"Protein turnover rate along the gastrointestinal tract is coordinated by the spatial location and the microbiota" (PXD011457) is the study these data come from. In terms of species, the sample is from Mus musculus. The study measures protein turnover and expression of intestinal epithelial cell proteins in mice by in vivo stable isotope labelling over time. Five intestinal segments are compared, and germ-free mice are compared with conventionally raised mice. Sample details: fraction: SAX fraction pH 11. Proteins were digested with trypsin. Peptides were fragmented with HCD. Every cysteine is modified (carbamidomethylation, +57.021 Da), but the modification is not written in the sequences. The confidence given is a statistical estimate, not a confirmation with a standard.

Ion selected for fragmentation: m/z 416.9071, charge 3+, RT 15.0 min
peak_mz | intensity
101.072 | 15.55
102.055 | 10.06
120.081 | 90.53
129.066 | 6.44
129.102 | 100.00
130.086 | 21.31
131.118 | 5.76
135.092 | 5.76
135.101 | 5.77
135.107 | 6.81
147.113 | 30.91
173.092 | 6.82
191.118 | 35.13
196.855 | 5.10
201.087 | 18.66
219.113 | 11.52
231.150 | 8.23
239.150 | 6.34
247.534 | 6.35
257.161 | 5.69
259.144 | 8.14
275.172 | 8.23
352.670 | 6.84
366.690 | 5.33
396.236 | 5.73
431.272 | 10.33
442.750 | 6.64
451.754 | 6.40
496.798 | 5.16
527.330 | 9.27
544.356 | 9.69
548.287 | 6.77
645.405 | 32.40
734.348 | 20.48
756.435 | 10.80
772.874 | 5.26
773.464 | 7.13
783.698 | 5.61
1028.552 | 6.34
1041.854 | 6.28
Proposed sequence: KFAEQTLRQK
Assignment confidence: almost certain
Runners-up: none in contention
Modified residues: none
Bonds covered: 7 of 9
Species: Mus musculus
Observed mass: 1247.699 Da
Order taken from the database: K1-A3
Peak annotations: Q immonium = 101.072, E immonium = 102.055, F immonium = 120.081, y1-H2O = 129.102, y1-NH3 = 130.086, y1 = 147.113, int AE-CO = 173.092, int FA-CO = 191.118, int AE = 201.087, int FA = 219.113, y2-H2O = 257.161, b2-NH3 = 259.144, y2 = 275.172, y3 = 431.272, y7-H2O^2 = 442.750, y7^2 = 451.754, y4-NH3 = 527.330, y4 = 544.356, y5 = 645.405, y6-NH3 = 756.435, y6 = 773.464